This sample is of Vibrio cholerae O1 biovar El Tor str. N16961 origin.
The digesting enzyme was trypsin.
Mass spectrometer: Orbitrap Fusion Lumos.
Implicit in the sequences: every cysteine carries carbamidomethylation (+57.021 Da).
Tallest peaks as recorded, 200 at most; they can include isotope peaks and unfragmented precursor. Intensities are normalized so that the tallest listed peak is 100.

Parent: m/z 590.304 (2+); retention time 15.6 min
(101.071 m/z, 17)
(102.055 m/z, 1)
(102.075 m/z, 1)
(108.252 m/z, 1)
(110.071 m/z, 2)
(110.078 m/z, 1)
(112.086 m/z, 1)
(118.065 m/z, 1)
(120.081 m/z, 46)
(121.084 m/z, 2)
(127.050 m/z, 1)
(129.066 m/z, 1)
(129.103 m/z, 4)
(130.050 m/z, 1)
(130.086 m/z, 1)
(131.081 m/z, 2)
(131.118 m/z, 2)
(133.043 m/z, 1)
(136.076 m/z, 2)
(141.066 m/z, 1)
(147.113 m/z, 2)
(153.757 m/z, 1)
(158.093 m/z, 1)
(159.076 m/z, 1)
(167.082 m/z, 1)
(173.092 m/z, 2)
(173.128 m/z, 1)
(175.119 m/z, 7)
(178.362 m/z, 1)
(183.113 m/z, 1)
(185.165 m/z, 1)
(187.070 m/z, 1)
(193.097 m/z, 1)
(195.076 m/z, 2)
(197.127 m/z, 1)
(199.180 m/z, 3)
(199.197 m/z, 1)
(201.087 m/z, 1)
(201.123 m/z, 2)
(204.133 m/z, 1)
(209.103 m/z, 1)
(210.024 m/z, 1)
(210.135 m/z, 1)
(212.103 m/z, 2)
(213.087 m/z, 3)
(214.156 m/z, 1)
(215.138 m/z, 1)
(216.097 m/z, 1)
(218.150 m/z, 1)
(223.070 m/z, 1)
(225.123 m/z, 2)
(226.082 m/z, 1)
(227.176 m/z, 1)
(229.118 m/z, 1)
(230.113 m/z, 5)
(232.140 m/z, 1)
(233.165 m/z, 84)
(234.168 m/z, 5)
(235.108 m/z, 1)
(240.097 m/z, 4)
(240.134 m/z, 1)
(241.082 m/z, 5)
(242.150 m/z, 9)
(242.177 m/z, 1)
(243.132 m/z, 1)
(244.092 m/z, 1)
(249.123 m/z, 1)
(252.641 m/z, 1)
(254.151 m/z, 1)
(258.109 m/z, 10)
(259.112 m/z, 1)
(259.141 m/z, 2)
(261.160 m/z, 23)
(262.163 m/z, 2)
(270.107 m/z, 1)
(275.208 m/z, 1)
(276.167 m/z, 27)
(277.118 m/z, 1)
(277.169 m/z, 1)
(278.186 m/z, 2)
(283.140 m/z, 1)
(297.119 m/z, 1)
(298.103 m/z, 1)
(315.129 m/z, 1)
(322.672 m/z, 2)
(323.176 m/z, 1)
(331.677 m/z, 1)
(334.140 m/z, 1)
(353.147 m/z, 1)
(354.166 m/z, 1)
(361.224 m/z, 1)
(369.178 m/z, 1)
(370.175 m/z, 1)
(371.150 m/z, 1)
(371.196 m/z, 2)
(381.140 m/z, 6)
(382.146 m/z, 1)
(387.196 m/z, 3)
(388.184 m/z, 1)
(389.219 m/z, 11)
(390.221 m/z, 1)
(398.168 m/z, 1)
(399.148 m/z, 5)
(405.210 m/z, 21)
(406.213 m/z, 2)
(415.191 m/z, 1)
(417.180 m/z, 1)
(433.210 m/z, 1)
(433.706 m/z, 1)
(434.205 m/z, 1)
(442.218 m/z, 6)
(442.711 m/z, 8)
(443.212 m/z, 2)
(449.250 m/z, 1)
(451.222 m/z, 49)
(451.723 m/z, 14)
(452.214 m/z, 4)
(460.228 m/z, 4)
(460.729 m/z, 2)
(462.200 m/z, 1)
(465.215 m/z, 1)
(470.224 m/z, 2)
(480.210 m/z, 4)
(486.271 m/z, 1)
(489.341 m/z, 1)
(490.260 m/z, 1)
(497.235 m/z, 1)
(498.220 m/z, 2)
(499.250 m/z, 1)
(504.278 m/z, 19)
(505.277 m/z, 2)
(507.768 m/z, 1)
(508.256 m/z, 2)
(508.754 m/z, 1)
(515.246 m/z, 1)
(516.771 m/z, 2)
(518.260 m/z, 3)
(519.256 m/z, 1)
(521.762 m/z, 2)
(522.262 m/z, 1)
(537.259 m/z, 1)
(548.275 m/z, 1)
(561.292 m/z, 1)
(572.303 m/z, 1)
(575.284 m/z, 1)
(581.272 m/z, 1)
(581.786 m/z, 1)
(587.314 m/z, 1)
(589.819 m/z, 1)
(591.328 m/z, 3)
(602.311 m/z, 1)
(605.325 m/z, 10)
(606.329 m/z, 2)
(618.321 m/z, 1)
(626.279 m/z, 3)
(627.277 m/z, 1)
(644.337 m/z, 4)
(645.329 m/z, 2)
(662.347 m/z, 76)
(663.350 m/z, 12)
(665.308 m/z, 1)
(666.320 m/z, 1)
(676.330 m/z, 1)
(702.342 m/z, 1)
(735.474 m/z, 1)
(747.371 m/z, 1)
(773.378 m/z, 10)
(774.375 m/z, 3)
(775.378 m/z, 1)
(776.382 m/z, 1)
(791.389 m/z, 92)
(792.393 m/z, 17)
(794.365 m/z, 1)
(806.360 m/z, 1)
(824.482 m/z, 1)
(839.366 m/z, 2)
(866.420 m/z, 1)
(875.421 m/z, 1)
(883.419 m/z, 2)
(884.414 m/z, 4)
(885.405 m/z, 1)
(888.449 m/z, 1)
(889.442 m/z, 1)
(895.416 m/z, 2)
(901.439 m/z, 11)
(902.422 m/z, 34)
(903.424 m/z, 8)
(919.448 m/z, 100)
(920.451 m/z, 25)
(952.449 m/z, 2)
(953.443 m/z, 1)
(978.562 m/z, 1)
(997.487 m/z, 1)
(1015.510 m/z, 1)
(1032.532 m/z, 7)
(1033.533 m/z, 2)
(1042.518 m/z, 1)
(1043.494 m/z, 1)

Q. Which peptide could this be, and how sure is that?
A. FLQEGTVETR - 0.99

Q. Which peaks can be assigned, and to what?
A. 101.071 imm Q | 102.055 imm E | 102.075 imm Q M+1 | 112.086 imm R-17 | 120.081 imm F | 121.084 imm F M+1 | 131.081 int(GT-28) | 141.066 int(GT-18) | 158.093 y1-17 | 159.076 int(GT) | 173.128 int(TV-28) | 175.119 y1 | 183.113 int(TV-18) | 187.070 int(EG) | 201.123 int(TV) | 214.156 int(LQ-28) | 229.118 int(VE) | 230.113 int(QE-28) | 233.165 a2 | 234.168 a2 M+1 | 240.097 int(QE-18) | 242.150 int(LQ) | 258.109 int(QE) | 259.112 int(QE) M+1 | 259.141 y2-17 | 261.160 b2 | 262.163 b2 M+1 | 276.167 y2 | 277.169 y2 M+1 | 297.119 int(QEG-18) | 315.129 int(QEG) | 322.672 y6-18(2+) | 323.176 y6-18(2+) M+1 | 331.677 y6(2+) | 361.224 a3 | 371.196 int(LQE) | 387.196 y3-18 | 388.184 y3-17 | 389.219 b3 | 390.221 b3 M+1 | 405.210 y3 | 406.213 y3 M+1 | 451.222 y8-18(2+) | 451.723 y8-18(2+) M+1 | 460.228 y8(2+) | 460.729 y8(2+) M+1 | 486.271 y4-18 | 504.278 y4 | 505.277 y4 M+1 | 507.768 y9-18(2+) | 508.256 y9-17(2+) | 508.754 y9-17(2+) M+1 | 516.771 y9(2+) | 518.260 b4 | 575.284 b5 | 581.786 precursor-17(2+) | 587.314 y5-18 | 605.325 y5 | 606.329 y5 M+1 | 644.337 y6-18 | 662.347 y6 | 663.350 y6 M+1 | 676.330 b6 | 773.378 y7-18 | 774.375 y7-18 M+1 | 775.378 y7-18 M+2 | 776.382 y7-18 M+3 | 791.389 y7 | 792.393 y7 M+1 | 901.439 y8-18 | 902.422 y8-17 | 903.424 y8-17 M+1 | 919.448 y8 | 920.451 y8 M+1 | 1015.510 y9-17 | 1032.532 y9 | 1033.533 y9 M+1

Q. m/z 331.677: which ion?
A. That peak, m/z 331.677, is y6(2+): the last 6 residues (GTVETR), charge 2+.

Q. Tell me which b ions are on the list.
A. b2, b3, b4, b5 and b6.